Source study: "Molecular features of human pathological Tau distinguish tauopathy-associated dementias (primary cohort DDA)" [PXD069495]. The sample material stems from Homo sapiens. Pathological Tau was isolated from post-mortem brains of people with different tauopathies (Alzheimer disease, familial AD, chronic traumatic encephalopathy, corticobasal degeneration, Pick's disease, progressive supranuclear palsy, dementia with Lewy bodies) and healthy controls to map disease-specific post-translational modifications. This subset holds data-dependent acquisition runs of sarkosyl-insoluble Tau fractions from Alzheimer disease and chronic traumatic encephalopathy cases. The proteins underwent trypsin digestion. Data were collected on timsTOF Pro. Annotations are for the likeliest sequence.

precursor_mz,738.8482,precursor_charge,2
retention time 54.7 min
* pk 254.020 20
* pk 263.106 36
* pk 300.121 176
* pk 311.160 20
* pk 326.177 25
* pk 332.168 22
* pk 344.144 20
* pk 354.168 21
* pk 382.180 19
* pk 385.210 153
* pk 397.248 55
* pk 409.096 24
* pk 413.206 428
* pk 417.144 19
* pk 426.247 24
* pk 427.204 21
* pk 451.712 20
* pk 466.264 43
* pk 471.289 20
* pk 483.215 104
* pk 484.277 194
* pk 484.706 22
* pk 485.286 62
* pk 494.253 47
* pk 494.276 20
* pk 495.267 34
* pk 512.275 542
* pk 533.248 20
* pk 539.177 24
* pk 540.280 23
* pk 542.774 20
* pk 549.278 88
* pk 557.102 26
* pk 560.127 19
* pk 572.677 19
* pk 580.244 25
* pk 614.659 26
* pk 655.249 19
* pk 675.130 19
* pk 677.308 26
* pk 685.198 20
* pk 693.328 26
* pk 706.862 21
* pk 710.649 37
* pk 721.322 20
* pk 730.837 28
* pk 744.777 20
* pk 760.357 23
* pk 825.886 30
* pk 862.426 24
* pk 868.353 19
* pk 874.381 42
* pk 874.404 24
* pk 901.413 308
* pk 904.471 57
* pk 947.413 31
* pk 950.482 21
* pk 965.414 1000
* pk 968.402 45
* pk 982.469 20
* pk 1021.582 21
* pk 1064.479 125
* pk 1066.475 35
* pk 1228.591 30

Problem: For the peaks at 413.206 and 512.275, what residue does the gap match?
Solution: Gap: 99.069 | Match: valine (V) | Residue mass: 99.068

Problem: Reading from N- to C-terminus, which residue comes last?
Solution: R, that is, arginine.

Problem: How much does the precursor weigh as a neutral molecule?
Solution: (m/z − 1.00728) × 2 = 1475.682 Da.

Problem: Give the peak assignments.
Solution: 300.121 b3 | 385.210 a4 | 413.206 b4 | 417.144 int(PM[Oxidation]GD) | 483.215 y8(2+) | 484.277 a5 | 494.253 b5-H2O | 512.275 b5 | 549.278 y4 | 721.322 y6 | 868.353 y7 | 901.413 y8-CH4SO | 947.413 y8-H2O | 965.414 y8 | 1064.479 y9 | 1228.591 y11-CH4SO

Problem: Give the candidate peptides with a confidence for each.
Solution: SPDLVPM[Oxidation]GDWTSR
Match probability: 98%

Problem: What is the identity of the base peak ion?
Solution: Ion: y8. m/z: 965.414. Corresponds to the last 8 residues (PMGDWTSR), charge 1+.

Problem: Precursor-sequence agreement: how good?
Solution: Error in ppm: +7.0 (calculated m/z 738.8430).

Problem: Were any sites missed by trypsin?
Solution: No site was missed.

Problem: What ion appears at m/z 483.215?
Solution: m/z 483.215 is identified as y8(2+), representing the last 8 residues (PMGDWTSR), charge 2+.